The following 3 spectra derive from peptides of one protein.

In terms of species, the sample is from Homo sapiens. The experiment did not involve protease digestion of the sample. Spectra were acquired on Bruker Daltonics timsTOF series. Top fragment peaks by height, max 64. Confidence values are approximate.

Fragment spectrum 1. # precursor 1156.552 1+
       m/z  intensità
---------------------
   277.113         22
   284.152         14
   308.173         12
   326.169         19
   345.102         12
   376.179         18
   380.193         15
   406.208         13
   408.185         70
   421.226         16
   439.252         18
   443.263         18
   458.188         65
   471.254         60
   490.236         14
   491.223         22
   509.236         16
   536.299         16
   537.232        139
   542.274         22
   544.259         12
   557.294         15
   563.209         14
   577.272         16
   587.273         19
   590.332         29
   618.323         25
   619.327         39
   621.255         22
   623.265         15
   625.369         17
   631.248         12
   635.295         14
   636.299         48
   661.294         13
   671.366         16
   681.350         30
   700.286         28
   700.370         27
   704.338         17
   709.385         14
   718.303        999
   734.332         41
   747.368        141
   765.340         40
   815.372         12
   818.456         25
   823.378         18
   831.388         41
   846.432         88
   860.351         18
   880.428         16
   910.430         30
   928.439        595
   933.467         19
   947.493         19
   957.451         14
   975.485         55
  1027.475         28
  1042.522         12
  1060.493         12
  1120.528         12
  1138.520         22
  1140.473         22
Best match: EVPLPYFEY (very strong)
Ions assigned:
y5 718.303
y7 928.439
int(PLPYFE) 747.368
int(PYFE) 537.232
b7 846.432
int(PYF) 408.185
y3 458.188
int(PLPY) 471.254
b8 975.485
y6 831.388
y7-H2O 910.430
b6-H2O 681.350
y5-H2O 700.286
int(PLPYF) 618.323
y4 621.255
int(FE) 277.113
b3 326.169
a8 947.493
b4 439.252
b5 536.299

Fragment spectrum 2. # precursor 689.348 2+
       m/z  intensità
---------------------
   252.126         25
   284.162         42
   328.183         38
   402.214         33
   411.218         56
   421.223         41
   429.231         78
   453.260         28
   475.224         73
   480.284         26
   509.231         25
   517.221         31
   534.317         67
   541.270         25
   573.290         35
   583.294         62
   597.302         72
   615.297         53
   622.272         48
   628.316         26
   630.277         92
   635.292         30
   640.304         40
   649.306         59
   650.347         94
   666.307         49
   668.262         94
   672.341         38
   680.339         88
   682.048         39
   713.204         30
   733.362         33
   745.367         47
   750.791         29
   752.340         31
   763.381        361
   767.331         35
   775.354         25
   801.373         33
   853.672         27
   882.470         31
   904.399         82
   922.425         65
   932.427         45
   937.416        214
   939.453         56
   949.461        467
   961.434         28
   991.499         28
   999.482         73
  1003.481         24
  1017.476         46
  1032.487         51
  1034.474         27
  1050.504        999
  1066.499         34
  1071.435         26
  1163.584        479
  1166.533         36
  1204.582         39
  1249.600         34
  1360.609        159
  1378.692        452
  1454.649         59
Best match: DVITWNDIHHK (very strong)
Ions assigned:
y8 1050.504
y9 1163.584
y7 949.461
y6 763.381
prec-H2O(2+) 680.339
b4 429.231
y7(2+) 475.224
b5-H2O 597.302
y4 534.317
b4-H2O 411.218
b8-H2O 939.453
b5 615.297
y8-H2O 1032.487
y6-H2O 745.367
y7-NH3 932.427
y2 284.162
y3 421.223
b3 328.183
y9-H2O(2+) 573.290
y8-NH3(2+) 517.221

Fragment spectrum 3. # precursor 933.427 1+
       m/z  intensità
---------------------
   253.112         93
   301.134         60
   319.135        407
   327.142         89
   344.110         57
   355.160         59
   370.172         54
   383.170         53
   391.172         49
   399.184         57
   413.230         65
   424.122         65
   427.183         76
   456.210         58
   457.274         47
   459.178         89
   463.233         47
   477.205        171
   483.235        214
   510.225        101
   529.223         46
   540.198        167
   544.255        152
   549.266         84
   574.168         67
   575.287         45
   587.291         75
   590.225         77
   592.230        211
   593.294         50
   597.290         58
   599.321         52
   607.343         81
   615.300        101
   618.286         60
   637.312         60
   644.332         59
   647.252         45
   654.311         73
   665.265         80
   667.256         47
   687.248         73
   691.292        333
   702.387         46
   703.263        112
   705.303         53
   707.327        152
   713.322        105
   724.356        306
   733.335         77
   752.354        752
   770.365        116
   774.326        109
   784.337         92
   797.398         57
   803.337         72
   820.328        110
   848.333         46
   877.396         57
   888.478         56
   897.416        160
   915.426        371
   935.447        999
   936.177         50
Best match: IEVDSAHY (very strong)
Ions assigned:
b7 752.354
y2 319.135
prec-H2O 915.426
y6 691.292
a7 724.356
y5 592.230
y4 477.205
b5 544.255
y7 820.328
b6 615.300
y4-H2O 459.178
a6 587.291
b6-H2O 597.290

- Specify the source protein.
  E3 ubiquitin-protein ligase DTX3L (DTX3L, Q8TDB6).

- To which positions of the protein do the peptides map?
  EVPLPYFEY (237-245), IEVDSAHY (378-385), DVITWNDIHHK (699-709).

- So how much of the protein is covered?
  Coverage by residue: 28 of 740 (4%).